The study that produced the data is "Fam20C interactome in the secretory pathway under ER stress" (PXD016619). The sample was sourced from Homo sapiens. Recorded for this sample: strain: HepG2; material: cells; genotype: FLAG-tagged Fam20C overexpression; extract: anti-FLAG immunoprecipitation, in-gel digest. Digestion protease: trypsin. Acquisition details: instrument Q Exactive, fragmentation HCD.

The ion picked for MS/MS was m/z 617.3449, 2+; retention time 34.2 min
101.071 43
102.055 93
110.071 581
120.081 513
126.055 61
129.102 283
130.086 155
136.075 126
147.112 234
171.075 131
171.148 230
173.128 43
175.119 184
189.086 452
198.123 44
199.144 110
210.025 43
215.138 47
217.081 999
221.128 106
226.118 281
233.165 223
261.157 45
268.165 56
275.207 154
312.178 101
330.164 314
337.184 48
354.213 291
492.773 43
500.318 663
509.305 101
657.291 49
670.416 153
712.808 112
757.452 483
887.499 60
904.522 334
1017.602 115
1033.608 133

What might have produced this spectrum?
SELFSGLPQKK (0.99)

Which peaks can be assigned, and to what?
101.071: imm Q | 102.055: imm E | 120.081: imm F | 129.102: y1-H2O | 130.086: y1-NH3 | 147.112: y1 | 189.086: a2 | 198.123: PQ-CO internal | 217.081: b2 | 226.118: PQ internal | 233.165: LF-CO internal | 261.157: LF internal | 268.165: GLP internal | 275.207: y2 | 330.164: b3 | 354.213: PQK internal | 500.318: y4 | 509.305: y9 2+ | 670.416: y6 | 757.452: y7 | 887.499: y8-NH3 | 904.522: y8 | 1017.602: y9

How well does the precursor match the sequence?
Theoretical m/z 617.3455; mass error -1.0 ppm.